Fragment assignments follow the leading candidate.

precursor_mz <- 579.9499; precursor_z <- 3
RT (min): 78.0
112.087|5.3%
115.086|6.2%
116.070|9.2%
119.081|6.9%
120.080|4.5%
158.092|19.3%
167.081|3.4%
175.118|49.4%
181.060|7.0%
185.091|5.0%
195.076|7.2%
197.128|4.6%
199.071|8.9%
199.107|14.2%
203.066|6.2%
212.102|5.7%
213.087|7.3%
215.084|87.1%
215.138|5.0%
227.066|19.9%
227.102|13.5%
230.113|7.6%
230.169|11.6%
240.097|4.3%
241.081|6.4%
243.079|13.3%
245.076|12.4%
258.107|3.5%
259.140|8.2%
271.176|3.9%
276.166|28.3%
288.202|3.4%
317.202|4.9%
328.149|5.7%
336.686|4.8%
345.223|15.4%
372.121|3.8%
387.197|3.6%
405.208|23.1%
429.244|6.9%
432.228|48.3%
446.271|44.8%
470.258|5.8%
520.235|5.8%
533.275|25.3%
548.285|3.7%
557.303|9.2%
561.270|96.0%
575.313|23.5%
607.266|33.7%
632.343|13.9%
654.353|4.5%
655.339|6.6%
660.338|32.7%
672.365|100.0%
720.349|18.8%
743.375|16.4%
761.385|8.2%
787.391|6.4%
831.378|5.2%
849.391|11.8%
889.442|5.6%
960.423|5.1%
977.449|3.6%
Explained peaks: 175.12 y1+ +R, 276.17 y2+ +T, 405.21 y3+ +E, 520.24 y4+ +D, 607.27 y5+ +S, 720.35 y6+ +I, 849.39 y7+ +E, 977.45 y8+ +Q, 317.20 b1+ +[TMT6plex]-S, 432.23 b2+ +D, 561.27 b3+ +E, 660.34 b4+ +V, 761.39 b5+ +T, 889.44 b6+ +Q, 158.09 y1-NH3+, 259.14 y2-NH3+, 387.20 y3-H2O+, 831.38 y7-H2O+, 960.42 y8-NH3+, 743.38 b5-H2O+, 533.28 a3+, 632.34 a4+, 203.07 internal SD, 212.10 internal TQ-H2O, 227.07 internal DE-H2O, 230.11 internal TQ, 240.10 internal QE-H2O, 245.08 internal DE, 258.11 internal QE, 112.09 imm(R-NH3), 230.17 intact tag
What it could be:
  [TMT6plex]-SDEVTQEISDETR, probability 99%
Chemical formula: C67[13C]4H117N18[15N]O31
Calculated monoisotopic mass: 1736.8267 Da
Precursor error: +0.6 ppm
Share of listed intensity explained: 54%
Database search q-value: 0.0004
Protein: Mitogen-activated protein kinase kinase kinase kinase 5 (MAP4K5, Q9Y4K4)
Location: 797-809
Protein's organism: Homo sapiens
Measured neutral mass: 1736.828 Da
Stretches of unproven order: none

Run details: The sample under study is from Homo sapiens. Recorded for this sample: strain: KKU-100; material: biliary tract cancer cells; extract: whole proteome. The proteins were cleaved with trypsin. Acquisition was done on Q Exactive.